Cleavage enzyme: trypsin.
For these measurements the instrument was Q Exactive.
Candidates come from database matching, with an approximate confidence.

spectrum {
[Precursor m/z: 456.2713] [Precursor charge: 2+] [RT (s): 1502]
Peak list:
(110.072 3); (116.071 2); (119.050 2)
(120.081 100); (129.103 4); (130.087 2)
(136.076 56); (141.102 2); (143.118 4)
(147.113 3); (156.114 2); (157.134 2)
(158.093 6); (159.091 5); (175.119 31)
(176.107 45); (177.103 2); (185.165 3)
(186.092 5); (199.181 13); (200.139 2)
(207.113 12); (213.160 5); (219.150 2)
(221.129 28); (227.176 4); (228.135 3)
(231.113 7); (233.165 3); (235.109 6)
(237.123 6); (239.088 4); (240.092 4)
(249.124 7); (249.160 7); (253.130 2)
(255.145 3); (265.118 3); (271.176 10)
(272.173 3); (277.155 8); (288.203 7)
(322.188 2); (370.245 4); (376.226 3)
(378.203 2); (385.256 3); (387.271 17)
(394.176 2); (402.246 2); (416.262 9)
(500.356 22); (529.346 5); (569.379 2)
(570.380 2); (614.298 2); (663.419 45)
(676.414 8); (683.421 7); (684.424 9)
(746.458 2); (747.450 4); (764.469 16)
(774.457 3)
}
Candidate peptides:
- FTYLVIR [99%]
PTMs: none
Theoretical neutral mass: 910.5276 Da
Backbone bonds with an ion: 6 of 6
Peak annotations: imm F at 120.08, imm Y at 136.08, y1-NH3 at 158.09, y1 at 175.12, LV-CO internal at 185.17, LV internal at 213.16, a2 at 221.13, b2-H2O at 231.11, TY-CO internal at 237.12, b2 at 249.12, YL-CO internal at 249.16, TY internal at 265.12, y2-NH3 at 271.18, YL internal at 277.16, y2 at 288.20, y3-NH3 at 370.25, YLV internal at 376.23, TYL internal at 378.20, y3 at 387.27, b3-H2O at 394.18, y4 at 500.36, y5 at 663.42, y6-H2O at 746.46, y6 at 764.47